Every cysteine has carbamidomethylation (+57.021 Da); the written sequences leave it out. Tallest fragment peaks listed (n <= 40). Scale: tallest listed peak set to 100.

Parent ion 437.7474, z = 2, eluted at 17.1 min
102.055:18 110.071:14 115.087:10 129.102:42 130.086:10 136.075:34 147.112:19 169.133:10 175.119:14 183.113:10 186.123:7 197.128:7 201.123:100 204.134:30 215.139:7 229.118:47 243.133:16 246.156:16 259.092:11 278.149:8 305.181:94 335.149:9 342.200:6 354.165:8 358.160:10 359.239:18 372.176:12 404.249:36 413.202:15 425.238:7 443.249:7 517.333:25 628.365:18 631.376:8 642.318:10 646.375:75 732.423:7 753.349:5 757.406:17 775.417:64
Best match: VEELVTGK, 99%
Monoisotopic mass: 873.4807 Da
Bonds covered: 7 of 7
Protein: Ankyrin repeat domain-containing protein 1 (ANKRD1, Q15327)
Protein positions: 6-13
Taxon: Homo sapiens
Neutral mass: 873.480 Da
Order not shown by the fragments: none
Assignments:
102.055 18 E immonium
110.071 14 unassigned
115.087 10 unassigned
129.102 42 y1-H2O
130.086 10 y1-NH3
136.075 34 unassigned
147.112 19 y1
169.133 10 unassigned
175.119 14 unassigned
183.113 10 unassigned
186.123 7 y2-H2O
197.128 7 unassigned
201.123 100 a2
204.134 30 y2
215.139 7 int EL-CO
229.118 47 b2
243.133 16 int EL
246.156 16 unassigned
259.092 11 int EE
278.149 8 unassigned
305.181 94 y3
335.149 9 unassigned
342.200 6 int ELV
354.165 8 int EEL-H2O
358.160 10 b3
359.239 18 unassigned
372.176 12 int EEL
404.249 36 y4
413.202 15 unassigned
425.238 7 unassigned
443.249 7 int ELVT
517.333 25 y5
628.365 18 y6-H2O
631.376 8 unassigned
642.318 10 unassigned
646.375 75 y6
732.423 7 unassigned
753.349 5 unassigned
757.406 17 y7-H2O
775.417 64 y7

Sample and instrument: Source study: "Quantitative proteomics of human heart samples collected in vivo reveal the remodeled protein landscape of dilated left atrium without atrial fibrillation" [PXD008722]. The sample is from Homo sapiens. Deep label-free proteomics of cardiac biopsies taken during mitral valve surgery from patients with mitral valve regurgitation and dilated left atrium but no atrial fibrillation, comparing right atrium, left atrium and left ventricle. These runs cover only right atrial biopsies from three individuals, each pre-fractionated into 12 high-pH fractions. Sample details: material: right atrium biopsy; clinical group: mitral valve regurgitation; fraction: 3. The protein sample was treated with trypsin for digestion. Which instrument and fragmentation? Q Exactive and HCD.